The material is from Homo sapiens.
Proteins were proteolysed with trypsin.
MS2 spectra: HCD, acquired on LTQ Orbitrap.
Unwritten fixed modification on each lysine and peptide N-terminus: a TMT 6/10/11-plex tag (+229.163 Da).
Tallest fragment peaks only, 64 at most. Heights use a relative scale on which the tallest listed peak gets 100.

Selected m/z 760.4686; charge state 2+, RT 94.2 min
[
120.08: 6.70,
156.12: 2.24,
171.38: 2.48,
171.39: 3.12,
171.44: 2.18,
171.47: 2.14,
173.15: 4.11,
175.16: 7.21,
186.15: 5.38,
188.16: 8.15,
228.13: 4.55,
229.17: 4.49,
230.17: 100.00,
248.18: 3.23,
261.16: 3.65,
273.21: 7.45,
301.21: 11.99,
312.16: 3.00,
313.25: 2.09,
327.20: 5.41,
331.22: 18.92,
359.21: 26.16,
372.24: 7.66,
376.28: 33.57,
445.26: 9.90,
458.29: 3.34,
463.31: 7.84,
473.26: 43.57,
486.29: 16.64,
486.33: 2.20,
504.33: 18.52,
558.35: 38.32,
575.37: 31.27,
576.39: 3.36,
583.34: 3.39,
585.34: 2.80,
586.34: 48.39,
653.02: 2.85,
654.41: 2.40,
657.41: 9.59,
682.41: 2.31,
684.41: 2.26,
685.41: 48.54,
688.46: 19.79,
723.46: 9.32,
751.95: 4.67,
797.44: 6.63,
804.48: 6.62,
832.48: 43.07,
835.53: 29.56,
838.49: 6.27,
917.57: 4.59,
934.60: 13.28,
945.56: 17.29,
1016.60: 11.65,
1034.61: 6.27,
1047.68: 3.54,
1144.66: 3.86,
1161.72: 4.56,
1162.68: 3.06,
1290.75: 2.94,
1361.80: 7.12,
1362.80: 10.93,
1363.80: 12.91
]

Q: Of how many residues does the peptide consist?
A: 9 residues in total.

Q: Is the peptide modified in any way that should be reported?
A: The answer is no.

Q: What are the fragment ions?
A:
m/z 376.28: y1 +K
m/z 504.33: y2 +Q
m/z 575.37: y3 +A
m/z 688.46: y4 +L
m/z 835.53: y5 +F
m/z 934.60: y6 +V
m/z 1047.68: y7 +L
m/z 1161.72: y8 +N
m/z 359.21: b1 +E
m/z 473.26: b2 +N
m/z 586.34: b3 +L
m/z 685.41: b4 +V
m/z 832.48: b5 +F
m/z 945.56: b6 +L
m/z 1016.60: b7 +A
m/z 1144.66: b8 +Q
m/z 486.33: y2-H2O
m/z 917.57: y6-NH3
m/z 331.22: a1
m/z 445.26: a2
m/z 558.35: a3
m/z 657.41: a4
m/z 804.48: a5
m/z 751.95: p-NH3²⁺
m/z 228.13: internal NL
m/z 261.16: internal FL
m/z 327.20: internal NLV
m/z 120.08: Imm-F
m/z 230.17: cleaved tag

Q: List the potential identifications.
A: ENLVFLAQK - near certain
Likely co-fragmented peptide: AANPVDFLSK (2+), giving b2 372.24, y2 463.31, b3 486.29, b4 583.34, b5 682.41, y4 723.46, b6 797.44, y5 838.49, y7 1034.61